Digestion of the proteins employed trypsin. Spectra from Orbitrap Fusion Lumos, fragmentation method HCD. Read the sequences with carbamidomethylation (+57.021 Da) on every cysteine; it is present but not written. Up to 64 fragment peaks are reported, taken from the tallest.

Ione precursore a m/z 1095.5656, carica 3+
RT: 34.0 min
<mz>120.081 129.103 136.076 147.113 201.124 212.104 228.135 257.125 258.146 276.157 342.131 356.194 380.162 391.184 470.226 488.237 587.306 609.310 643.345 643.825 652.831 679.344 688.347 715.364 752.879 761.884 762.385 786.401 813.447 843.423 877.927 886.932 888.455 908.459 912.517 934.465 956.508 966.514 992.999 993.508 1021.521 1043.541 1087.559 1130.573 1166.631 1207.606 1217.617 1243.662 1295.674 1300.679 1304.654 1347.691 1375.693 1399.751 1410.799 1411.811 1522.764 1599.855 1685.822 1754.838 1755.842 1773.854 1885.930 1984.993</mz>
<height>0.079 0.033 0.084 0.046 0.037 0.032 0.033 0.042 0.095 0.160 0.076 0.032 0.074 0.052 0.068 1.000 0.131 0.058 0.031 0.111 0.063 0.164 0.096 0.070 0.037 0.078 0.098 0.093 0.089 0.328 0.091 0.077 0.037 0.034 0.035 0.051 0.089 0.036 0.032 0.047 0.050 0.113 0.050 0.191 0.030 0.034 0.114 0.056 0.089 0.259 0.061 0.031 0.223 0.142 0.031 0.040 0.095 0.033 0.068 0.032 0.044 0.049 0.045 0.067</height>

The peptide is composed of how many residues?
Number of residues: 31.

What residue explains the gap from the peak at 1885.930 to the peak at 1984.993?
A gap of 99.063 fits valine (V), residue mass 99.068.

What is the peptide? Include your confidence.
1. ASLDRPFTSLESAFYSIVGLSSLGAQVPDEK (firm, 99%)

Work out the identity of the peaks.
{"imm F": 120.081, "y1-H2O": 129.103, "imm Y": 136.076, "y1": 147.113, "internal SL": 201.124, "internal QV": 228.135, "internal GAQ": 257.125, "y2-H2O": 258.146, "y2": 276.157, "internal PDE": 342.131, "internal GAQV": 356.194, "y3": 391.184, "y4-H2O": 470.226, "y4": 488.237, "y5": 587.306, "b11++": 609.310, "b12-H2O++": 643.825, "b12++": 652.831, "b13-H2O++": 679.344, "b13++": 688.347, "y6": 715.364, "b14-H2O++": 752.879, "b14++": 761.884, "b14++ 13C": 762.385, "y7": 786.401, "y8": 843.423, "b16-H2O++": 877.927, "b16++": 886.932, "b8": 888.455, "b17-H2O++": 934.465, "y9": 956.508, "b18++": 992.999, "b18++ 13C": 993.508, "b19++": 1021.521, "y10": 1043.541, "y11": 1130.573, "b11": 1217.617, "y12": 1243.662, "y13": 1300.679, "b12": 1304.654, "a13": 1347.691, "b13": 1375.693, "y14": 1399.751, "b14": 1522.764, "y16": 1599.855, "b15": 1685.822, "b16-H2O": 1754.838, "b16-NH3": 1755.842, "b17": 1885.930, "b18": 1984.993}

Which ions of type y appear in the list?
y1, y2, y3, y4, y5, y6, y7, y8, y9, y10, y11, y12, y13, y14 and y16.